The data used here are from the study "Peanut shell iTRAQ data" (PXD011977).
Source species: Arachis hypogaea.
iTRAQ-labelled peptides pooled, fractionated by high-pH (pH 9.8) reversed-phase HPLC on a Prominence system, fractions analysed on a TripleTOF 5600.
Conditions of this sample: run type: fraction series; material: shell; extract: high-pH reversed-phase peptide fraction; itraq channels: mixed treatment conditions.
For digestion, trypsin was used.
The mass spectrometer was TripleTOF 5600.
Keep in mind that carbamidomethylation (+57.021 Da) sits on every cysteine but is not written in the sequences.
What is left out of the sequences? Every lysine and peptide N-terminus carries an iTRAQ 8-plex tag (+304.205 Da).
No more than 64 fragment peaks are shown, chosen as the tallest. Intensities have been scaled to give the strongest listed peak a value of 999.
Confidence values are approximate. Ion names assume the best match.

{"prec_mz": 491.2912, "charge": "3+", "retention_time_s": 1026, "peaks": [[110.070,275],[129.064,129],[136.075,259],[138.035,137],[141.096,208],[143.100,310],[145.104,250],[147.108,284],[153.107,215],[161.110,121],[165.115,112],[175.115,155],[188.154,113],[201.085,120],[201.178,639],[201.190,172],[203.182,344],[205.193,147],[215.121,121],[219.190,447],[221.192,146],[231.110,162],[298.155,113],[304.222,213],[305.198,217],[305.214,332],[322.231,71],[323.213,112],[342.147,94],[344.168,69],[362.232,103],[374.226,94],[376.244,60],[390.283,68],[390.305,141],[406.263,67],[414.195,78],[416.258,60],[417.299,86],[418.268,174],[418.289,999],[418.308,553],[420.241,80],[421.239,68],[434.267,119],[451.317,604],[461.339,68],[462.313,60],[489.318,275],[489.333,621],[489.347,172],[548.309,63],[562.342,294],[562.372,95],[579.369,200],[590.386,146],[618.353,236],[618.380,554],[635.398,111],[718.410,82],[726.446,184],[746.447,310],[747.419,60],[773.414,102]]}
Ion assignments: 418.289 [b1], 489.333 [b2], 451.317 [y1], 618.380 [b3], 305.214 [intact tag], 746.447 [b4], 562.342 [y2-NH3], 579.369 [y2], 726.446 [y3], 590.386 [a3], 390.305 [a1], 461.339 [a2]
What it could be:
1. LAEQFQK (almost certain)
Molecular formula: C53[13C]14H110N16[15N]2O18 | Precursor mass error: -9.4 ppm | Bond coverage: 6 of 6 | Precursor neutral mass: 1470.852 Da